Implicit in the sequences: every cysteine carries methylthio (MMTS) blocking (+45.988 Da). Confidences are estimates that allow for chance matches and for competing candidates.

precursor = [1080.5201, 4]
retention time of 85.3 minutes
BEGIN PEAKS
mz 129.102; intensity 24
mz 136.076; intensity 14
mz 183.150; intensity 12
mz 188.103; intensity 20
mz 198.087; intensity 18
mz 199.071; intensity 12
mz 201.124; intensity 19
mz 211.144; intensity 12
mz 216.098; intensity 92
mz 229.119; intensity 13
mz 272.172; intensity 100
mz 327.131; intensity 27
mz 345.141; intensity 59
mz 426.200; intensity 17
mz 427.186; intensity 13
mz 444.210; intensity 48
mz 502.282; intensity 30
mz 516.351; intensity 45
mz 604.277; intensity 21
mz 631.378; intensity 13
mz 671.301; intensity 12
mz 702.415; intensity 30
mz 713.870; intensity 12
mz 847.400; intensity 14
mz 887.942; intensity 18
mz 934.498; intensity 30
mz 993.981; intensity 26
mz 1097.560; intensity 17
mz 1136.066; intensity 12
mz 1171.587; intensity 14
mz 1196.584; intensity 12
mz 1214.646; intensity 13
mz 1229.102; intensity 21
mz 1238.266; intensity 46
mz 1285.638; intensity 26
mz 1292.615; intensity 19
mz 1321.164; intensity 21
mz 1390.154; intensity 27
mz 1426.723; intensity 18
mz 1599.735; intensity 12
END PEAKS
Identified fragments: 516.351 = y5 | 631.378 = y6 | 702.415 = y7 | 1214.646 = y11 | 1426.723 = y13 | 713.870 = y13 2+ | 887.942 = y16 2+ | 993.981 = y18 2+ | 1238.266 = y33 3+ | 1292.615 = y34 3+ | 216.098 = b2 | 345.141 = b3 | 444.210 = b4 | 1390.154 = b24 2+ | 129.102 = y1-H2O | 1599.735 = y28-NH3 2+ | 198.087 = b2-H2O | 199.071 = b2-NH3 | 327.131 = b3-H2O | 426.200 = b4-H2O | 427.186 = b4-NH3 | 188.103 = a2 | 183.150 = int(PI-CO) | 201.124 = int(LS) | 211.144 = int(PI) | 229.119 = int(EV) | 136.076 = imm(Y)
Best candidate: NTEVYPILSSALHDPQYFEQPDSFNPDHFLDAN(deam)GALKK, fairly high
PTMs: deamidation on N33
Share of listed intensity explained: 67%
Cleavages seen: 12 of 37
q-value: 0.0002

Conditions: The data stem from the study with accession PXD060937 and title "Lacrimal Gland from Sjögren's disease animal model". The sample comes from Mus musculus. Conditions of this sample: material: lacrimal gland; strain: BALB/c; health: healthy control; time: 38 weeks of age; extract: urea lysate, S-Trap tryptic digest. Digested with trypsin. Fragmentation was carried out by HCD, with Orbitrap Fusion ETD as the instrument.